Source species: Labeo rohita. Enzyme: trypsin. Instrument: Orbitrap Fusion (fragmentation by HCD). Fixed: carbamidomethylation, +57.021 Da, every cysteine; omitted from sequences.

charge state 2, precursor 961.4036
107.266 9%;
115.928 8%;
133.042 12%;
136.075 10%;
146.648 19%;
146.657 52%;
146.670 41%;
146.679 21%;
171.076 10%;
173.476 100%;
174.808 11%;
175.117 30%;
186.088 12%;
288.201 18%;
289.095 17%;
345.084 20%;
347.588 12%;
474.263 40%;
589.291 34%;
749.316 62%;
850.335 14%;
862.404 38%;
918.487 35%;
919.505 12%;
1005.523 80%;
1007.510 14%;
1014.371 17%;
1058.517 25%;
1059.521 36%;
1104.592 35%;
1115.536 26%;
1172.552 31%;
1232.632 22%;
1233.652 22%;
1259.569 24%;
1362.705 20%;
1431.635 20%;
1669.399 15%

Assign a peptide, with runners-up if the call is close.
DSCQGDSGGPVICN[+0.9840]GELR, confident

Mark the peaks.
133.042 (Imm-C(cam)) | 175.117 (y1) | 288.201 (y2) | 345.084 (b3-H2O) | 474.263 (y4) | 589.291 (y5) | 749.316 (y6) | 862.404 (y7) | 1058.517 (y9) | 1115.536 (y10) | 1172.552 (y11) | 1259.569 (y12) | 1431.635 (y14)